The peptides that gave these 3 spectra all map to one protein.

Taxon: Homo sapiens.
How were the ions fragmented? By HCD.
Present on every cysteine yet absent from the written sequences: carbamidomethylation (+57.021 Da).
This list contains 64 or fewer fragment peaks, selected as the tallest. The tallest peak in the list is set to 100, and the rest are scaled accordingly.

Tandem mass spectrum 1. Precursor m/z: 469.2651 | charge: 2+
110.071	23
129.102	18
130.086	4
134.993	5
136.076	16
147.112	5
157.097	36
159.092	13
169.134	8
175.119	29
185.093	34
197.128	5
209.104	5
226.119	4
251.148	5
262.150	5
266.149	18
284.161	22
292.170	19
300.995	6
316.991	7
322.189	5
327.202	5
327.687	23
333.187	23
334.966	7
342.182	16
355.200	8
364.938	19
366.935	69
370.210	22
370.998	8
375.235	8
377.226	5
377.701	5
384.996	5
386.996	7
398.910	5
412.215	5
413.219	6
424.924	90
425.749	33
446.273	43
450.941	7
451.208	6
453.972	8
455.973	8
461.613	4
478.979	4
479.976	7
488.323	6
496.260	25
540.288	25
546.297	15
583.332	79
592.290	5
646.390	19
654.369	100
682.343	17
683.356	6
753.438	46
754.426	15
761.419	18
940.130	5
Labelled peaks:
110.071: imm(H)
157.097: a2
169.134: int PV-CO
175.119: y1
185.093: b2
197.128: int PV
209.104: int AH
262.150: y2
266.149: b3-H2O
284.161: b3
292.170: y5(2+)
322.189: int AHL
327.202: a4
327.687: y6(2+)
333.187: y3
355.200: b4
377.226: y7(2+)
425.749: y8(2+)
446.273: y4
583.332: y5
654.369: y6
753.438: y7
Putative peptide: SPVAHLASR, probability 99%

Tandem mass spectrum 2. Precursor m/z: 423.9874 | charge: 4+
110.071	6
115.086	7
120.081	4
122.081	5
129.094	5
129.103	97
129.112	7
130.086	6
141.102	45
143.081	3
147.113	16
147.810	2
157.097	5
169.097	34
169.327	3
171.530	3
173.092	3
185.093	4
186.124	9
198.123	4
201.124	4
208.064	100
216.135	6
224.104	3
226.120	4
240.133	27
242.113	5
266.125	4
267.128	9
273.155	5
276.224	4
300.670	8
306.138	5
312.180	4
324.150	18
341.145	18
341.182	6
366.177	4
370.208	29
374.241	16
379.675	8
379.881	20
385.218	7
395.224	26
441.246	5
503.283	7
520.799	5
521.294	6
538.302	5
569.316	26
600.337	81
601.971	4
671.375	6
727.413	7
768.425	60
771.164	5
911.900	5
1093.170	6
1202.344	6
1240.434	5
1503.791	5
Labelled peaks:
115.086: int AA-CO
129.103: y1-H2O
130.086: y1-NH3
141.102: a2
143.081: int AA
147.113: y1
157.097: int PS-CO
169.097: b2
173.092: int AT
185.093: int PS
186.124: int GK
198.123: int SK-H2O
216.135: int SK
224.104: int PSG-H2O
240.133: b3
242.113: int PSG
273.155: int SGK
300.670: y5(2+)
341.145: int PEN
341.182: b4
370.208: int KPSG
374.241: y3
379.881: y11(3+)
503.283: y4
538.302: b6-H2O
569.316: y11(2+)
600.337: y5
671.375: y6
727.413: y14(2+)
768.425: y7
Putative peptide: PAATSKPSGKPAPENLK, probability 99%

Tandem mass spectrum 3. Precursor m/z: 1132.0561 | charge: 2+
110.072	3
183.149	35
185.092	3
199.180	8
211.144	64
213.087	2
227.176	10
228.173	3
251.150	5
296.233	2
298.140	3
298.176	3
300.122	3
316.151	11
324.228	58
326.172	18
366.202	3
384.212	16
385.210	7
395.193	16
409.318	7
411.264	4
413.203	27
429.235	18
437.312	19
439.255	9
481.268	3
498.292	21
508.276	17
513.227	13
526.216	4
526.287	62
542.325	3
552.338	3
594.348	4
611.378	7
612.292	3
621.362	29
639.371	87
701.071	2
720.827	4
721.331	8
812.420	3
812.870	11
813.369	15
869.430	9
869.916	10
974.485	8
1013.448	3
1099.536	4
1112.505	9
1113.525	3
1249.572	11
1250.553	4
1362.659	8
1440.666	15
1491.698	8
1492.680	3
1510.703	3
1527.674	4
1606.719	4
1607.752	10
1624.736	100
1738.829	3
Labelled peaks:
110.072: imm(H)
183.149: int PL-CO
185.092: int PS
199.180: int LL-CO
211.144: int PL
213.087: int DP
227.176: int LL
251.150: int HL
298.140: b3-H2O
298.176: int LPS
300.122: int SDP
316.151: b3
324.228: int PLL
326.172: int DPL
385.210: a4
395.193: b4-H2O
411.264: int LLPS
413.203: b4
439.255: int DPLL
498.292: a5
508.276: b5-H2O
513.227: y4
526.216: int PSPED
526.287: b5
611.378: a6
612.292: y5
621.362: b6-H2O
639.371: b6
720.827: y13(2+)
812.420: y7
812.870: y15(2+)
813.369: y15(2+) iso1
869.430: y8
974.485: y18(2+)
1099.536: y10
1440.666: y13
1527.674: y14
1606.719: y15-H2O
1624.736: y15
Putative peptide: LSDPLLPSPEDETGSLVHLED, probability 99%

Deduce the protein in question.
Protein phosphatase Slingshot homolog 1 (SSH1, Q8WYL5).

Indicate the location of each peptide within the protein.
LSDPLLPSPEDETGSLVHLED (514-534), SPVAHLASR (689-697), PAATSKPSGKPAPENLK (1025-1041).

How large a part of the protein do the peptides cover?
Coverage 4% (47/1049 residues).